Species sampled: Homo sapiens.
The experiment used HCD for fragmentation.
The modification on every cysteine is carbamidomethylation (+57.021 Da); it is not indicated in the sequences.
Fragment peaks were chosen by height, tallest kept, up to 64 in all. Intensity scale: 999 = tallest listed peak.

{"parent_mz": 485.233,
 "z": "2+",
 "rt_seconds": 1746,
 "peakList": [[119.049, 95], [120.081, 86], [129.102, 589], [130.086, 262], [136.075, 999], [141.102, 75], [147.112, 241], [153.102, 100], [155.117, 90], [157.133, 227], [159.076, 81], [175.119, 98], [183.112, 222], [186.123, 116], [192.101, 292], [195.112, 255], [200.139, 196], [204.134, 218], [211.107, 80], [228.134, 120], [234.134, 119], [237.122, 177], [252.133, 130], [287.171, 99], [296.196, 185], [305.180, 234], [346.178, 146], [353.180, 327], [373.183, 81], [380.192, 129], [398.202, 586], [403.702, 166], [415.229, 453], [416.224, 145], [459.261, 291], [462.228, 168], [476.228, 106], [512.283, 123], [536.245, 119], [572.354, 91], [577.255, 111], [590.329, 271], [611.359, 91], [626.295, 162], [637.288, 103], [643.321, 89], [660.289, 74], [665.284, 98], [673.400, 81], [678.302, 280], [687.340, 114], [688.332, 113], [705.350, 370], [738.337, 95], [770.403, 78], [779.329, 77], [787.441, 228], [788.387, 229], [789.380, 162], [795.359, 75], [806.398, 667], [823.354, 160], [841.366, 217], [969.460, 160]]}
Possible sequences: {"YTDRETGK": 0.99}
Modified residues: none
Monoisotopic mass: 968.4563 Da
Bonds covered: 7 of 7
Source protein: RNA-binding protein FUS (FUS, P35637)
Taxon: Homo sapiens
Precursor neutral mass: 968.451 Da
Ions assigned: y1 (147.112), y2 (204.134), y3 (305.180), y5 (590.329), y6 (705.350), y6++ (353.180), y7 (806.398), y7++ (403.702), b4 (536.245), b5 (665.284), b7 (823.354), y1-H2O (129.102), y1-NH3 (130.086), y2-H2O (186.123), y3-H2O (287.171), y6-H2O (687.340), y7-H2O (788.387), a2 (237.122), a5 (637.288), a7 (795.359), precursor-H2O++ (476.228), precursor (969.460), internal-TG (159.076), internal-TDR (373.183), imm. Y (136.075)